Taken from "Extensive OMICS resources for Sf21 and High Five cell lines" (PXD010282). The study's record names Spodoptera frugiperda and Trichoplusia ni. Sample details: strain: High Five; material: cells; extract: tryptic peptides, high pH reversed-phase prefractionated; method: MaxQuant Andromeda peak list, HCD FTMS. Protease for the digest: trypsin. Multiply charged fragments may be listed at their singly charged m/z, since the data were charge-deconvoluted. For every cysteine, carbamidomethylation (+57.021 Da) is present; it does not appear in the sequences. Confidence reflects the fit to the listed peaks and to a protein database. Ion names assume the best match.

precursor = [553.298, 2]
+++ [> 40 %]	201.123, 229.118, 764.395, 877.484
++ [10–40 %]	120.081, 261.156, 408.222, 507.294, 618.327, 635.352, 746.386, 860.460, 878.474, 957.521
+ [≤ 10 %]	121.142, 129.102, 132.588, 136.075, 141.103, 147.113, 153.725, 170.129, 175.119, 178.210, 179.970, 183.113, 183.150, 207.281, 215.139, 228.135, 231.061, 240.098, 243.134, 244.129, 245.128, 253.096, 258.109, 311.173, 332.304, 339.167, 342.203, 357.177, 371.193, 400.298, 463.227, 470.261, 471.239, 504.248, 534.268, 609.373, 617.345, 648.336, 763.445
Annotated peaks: 147.113 is y1 +K; 261.156 is y2 +N; 408.222 is y3 +F; 507.294 is y4 +V; 635.352 is y5 +Q; 764.395 is y6 +E; 877.484 is y7 +I; 229.118 is b2 +N(deam)L; 342.203 is b3 +I; 129.102 is y1-H2O; 244.129 is y2-NH3; 618.327 is y5-NH3; 746.386 is y6-H2O; 860.460 is y7-NH3; 201.123 is a2; 215.139 is internal-IE-CO; 228.135 is internal-QV; 240.098 is internal-EQ-H2O; 243.134 is internal-IE; 258.109 is internal-EQ; 339.167 is internal-EQV-H2O; 357.177 is internal-EQV; 371.193 is internal-IEQ; 470.261 is internal-IEQV; 504.248 is internal-EQVF; 120.081 is imm. F
Best match: N(deam)LIEQVFNK, probability 0.98
Mods: deamidation on N1
Molecular formula: C50H80N12O16
Matched intensity: 82%
Cleavages seen: 7 of 8
Measured neutral mass: 1104.581 Da